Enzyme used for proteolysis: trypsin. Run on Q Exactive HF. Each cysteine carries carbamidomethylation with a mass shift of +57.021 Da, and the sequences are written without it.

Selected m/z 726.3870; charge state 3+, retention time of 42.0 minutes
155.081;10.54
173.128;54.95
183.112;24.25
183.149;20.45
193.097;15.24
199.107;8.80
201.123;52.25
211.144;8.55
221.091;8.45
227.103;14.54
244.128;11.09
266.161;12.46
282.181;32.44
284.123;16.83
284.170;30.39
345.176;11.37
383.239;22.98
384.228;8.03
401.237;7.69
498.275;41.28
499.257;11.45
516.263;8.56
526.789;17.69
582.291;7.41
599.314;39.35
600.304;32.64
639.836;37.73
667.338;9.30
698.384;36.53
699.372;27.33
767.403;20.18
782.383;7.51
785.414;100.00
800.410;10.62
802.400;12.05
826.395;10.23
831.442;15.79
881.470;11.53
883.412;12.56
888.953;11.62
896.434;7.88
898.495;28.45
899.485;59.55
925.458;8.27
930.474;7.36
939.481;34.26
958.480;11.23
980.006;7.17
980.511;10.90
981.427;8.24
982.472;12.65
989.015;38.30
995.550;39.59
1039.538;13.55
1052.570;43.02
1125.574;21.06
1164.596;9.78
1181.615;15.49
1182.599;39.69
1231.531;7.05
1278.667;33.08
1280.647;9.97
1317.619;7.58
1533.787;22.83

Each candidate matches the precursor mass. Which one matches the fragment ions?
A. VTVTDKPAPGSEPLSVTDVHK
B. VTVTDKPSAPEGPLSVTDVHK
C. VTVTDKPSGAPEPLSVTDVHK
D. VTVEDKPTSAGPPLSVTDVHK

VTVTDKPSAPEGPLSVTDVHK (B). The matched b and y ions number 19 for A, 25 for B, 19 for C and 13 for D.

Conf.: secure, 99%
Assignments: {"785.414": "y7", "899.485": "b9", "173.128": "a2", "201.123": "b2", "1052.570": "y10", "1182.599": "b12", "995.550": "y9", "599.314": "y5", "989.015": "y19 2+", "639.836": "y12 2+", "698.384": "y6", "939.481": "y18 2+", "1278.667": "y12", "282.181": "b3-H2O", "284.170": "y2", "898.495": "y8", "183.112": "b2-H2O", "383.239": "y3", "1533.787": "y15", "1125.574": "b11", "183.149": "internal PL-CO", "767.403": "y15 2+", "526.789": "y10 2+", "284.123": "internal PEG", "831.442": "y16 2+", "1181.615": "y11", "227.103": "internal PE", "1039.538": "y20 2+", "266.161": "y2-H2O", "888.953": "y17 2+", "881.470": "b9-H2O", "345.176": "internal TDK", "244.128": "internal DK", "980.511": "y19-NH3 2+", "155.081": "internal GP", "1164.596": "b12-H2O", "199.107": "internal PE-CO", "516.263": "b5", "211.144": "internal PL", "401.237": "b4", "582.291": "y5-NH3", "930.474": "y18-H2O 2+", "980.006": "y19-H2O 2+"}